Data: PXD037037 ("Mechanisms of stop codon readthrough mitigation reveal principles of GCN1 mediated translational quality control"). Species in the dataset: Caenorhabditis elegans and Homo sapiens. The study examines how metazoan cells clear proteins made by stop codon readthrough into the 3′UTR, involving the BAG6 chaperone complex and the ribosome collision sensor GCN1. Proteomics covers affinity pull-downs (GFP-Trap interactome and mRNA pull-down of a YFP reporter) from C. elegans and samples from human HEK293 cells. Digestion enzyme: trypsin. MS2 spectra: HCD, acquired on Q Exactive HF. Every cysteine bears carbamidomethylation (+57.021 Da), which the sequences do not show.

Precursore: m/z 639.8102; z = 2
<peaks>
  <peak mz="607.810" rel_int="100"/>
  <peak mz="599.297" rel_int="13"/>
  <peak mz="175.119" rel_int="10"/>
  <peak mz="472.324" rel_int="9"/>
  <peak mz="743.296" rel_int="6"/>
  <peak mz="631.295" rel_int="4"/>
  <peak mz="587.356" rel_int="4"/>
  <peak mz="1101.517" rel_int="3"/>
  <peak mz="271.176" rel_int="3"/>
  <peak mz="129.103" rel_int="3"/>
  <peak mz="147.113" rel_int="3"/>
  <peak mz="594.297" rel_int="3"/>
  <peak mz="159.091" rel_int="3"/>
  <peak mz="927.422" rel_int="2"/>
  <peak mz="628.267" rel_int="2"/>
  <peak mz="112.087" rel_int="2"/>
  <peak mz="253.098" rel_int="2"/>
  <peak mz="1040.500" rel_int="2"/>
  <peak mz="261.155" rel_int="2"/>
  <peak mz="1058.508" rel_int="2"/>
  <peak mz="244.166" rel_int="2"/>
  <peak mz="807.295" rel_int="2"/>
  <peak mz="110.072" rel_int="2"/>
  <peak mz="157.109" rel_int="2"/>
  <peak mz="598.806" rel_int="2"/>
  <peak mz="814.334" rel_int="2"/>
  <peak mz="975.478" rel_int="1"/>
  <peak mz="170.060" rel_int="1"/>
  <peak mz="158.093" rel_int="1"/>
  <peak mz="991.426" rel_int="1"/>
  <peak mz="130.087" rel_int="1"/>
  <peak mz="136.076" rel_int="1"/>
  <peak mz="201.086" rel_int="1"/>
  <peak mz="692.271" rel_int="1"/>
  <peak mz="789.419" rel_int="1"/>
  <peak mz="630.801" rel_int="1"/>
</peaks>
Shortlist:
1. RM(+15.99)GESDDAILR (prob. 99%)
PTMs: oxidation on M2
Error: +1.9 ppm
Backbone bonds with an ion: 6 of 10
Species: Caenorhabditis elegans
Neutral mass: 1277.606 Da
Ions assigned:
m/z 112.087: Imm-R-NH3
m/z 157.109: y1-H2O
m/z 158.093: y1-NH3
m/z 175.119: y1
m/z 271.176: y2-NH3
m/z 472.324: y4
m/z 587.356: y5
m/z 607.810: parent-CH4SO++
m/z 628.267: b6-CH4SO
m/z 630.801: parent-H2O++
m/z 631.295: parent-NH3++
m/z 692.271: b6
m/z 743.296: b7-CH4SO
m/z 789.419: y7
m/z 807.295: b7
m/z 814.334: b8-CH4SO
m/z 927.422: b9-CH4SO
m/z 975.478: y9
m/z 991.426: b9
m/z 1040.500: b10-CH4SO